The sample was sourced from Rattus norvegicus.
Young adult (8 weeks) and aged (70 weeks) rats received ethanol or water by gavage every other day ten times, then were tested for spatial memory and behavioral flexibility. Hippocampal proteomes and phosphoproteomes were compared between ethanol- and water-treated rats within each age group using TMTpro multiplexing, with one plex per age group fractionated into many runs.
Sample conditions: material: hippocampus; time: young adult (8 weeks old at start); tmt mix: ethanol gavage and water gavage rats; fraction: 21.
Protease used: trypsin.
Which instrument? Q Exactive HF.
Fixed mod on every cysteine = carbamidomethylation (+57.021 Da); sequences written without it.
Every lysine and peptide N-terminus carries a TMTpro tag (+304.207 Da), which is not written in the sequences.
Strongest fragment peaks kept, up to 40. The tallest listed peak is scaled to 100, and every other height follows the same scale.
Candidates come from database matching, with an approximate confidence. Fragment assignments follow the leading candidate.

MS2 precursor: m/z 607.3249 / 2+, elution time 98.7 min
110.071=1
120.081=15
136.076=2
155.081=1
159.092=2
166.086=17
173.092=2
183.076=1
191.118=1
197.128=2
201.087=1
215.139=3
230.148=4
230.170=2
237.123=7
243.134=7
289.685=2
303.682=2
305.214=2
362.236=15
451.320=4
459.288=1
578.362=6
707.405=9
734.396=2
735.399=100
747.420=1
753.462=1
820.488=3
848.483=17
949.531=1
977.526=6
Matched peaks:
166.086  y1+ +F
237.123  y2+ +A
362.236  b1+ +G
459.288  b2+ +P
735.399  b4+ +FE
848.483  b5+ +L
977.526  b6+ +E
578.362  a3+
707.405  a4+
820.488  a5+
949.531  a6+
173.092  int. EA-CO
183.076  int. EA-H2O
201.087  int. EA
215.139  int. EL-CO
243.134  int. EL
120.081  immonium F
305.214  tag ion
Plausible peptides:
- GPFELEAF (firm, 99%)
Modifications: only the fixed ones
Error: +0.1 ppm
Matched intensity: 89%
Cleavages seen: 6 of 7
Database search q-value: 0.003
Taxon: Rattus norvegicus
Neutral mass: 1212.635 Da